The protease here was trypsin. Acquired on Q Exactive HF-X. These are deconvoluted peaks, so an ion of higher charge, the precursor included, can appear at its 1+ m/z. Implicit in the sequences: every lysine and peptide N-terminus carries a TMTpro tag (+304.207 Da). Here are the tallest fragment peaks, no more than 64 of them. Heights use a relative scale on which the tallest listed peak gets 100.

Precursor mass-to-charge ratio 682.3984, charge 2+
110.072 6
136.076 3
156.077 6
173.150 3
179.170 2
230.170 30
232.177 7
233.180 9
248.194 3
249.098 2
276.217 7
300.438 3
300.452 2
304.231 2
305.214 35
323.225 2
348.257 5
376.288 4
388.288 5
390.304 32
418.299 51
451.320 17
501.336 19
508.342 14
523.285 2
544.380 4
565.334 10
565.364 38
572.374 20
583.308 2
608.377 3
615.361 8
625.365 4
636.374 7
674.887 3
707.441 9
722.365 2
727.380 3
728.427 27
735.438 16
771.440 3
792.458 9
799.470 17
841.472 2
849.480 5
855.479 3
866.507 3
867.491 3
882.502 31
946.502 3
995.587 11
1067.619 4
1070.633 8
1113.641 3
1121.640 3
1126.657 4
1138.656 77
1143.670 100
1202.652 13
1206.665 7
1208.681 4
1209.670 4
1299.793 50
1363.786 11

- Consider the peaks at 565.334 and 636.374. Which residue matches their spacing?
  The spacing of 71.040 matches alanine (A), whose residue mass is 71.037.

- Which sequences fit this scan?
  LM[Oxidation]AYGGK - very high

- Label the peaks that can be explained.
  451.320: y1
508.342: y2
565.364: y3
728.427: y4
799.470: y5
946.502: y6
418.299: b1
565.334: b2
636.374: b3
882.502: y6-CH4SO
501.336: b2-CH4SO
572.374: b3-CH4SO
735.438: b4-CH4SO
792.458: b5-CH4SO
849.480: b6-CH4SO
390.304: a1
608.377: a3
1363.786: precursor
136.076: imm Y
305.214: cleaved tag

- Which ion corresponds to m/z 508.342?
  The ion y2 gives the peak at m/z 508.342; it corresponds to the last 2 residues (GK), charge 1+.

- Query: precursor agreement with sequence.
  The deviation from the calculated m/z of 682.3986 is -0.3 ppm.

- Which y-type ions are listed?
  y1, y2, y3, y4, y5 and y6.

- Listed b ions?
  b1, b2 and b3.